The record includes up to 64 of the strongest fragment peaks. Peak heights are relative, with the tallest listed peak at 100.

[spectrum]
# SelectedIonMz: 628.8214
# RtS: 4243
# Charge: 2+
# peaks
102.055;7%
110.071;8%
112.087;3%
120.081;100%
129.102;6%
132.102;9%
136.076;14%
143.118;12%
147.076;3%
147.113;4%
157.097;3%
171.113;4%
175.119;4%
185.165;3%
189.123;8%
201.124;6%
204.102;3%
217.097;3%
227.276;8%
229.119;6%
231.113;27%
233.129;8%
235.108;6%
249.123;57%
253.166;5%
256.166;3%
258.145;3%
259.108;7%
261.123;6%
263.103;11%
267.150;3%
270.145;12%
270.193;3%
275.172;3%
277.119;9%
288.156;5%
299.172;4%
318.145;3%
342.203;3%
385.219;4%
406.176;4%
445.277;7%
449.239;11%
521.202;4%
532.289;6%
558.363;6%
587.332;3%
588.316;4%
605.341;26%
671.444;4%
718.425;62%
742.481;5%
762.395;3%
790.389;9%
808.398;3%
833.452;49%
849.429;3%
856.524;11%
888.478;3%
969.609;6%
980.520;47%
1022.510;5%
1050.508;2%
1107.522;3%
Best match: EFFDLRPYGL
Confidence in the match: 99%
Modified residues: none
Molecular formula: C61H85N13O16
Monoisotopic mass: 1255.6237 Da
Bond coverage: 7 of 9
Observed mass: 1255.628 Da
Order taken from the database: E1-F2, P7-Y8
Peak labels:
a1+ 102.055
R-NH3 immonium 112.087
F immonium 120.081
y1+ 132.102
Y immonium 136.076
y2-H2O+ 171.113
y2+ 189.123
int DL-CO 201.124
int DL 229.119
int PY-CO 233.129
int FD-CO 235.108
a2+ 249.123
b2-H2O+ 259.108
int PY 261.123
int FD 263.103
int LR 270.193
b2+ 277.119
int PYG 318.145
int DLR 385.219
b3-H2O+ 406.176
y4+ 449.239
b4-H2O+ 521.202
int FDLR 532.289
y5-NH3+ 588.316
y5+ 605.341
y6+ 718.425
b6-H2O+ 790.389
b6+ 808.398
y7+ 833.452
y8+ 980.520
b8-H2O+ 1050.508
b9-H2O+ 1107.522

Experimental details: Digestion enzyme: trypsin. The technique used to fragment the peptides was HCD.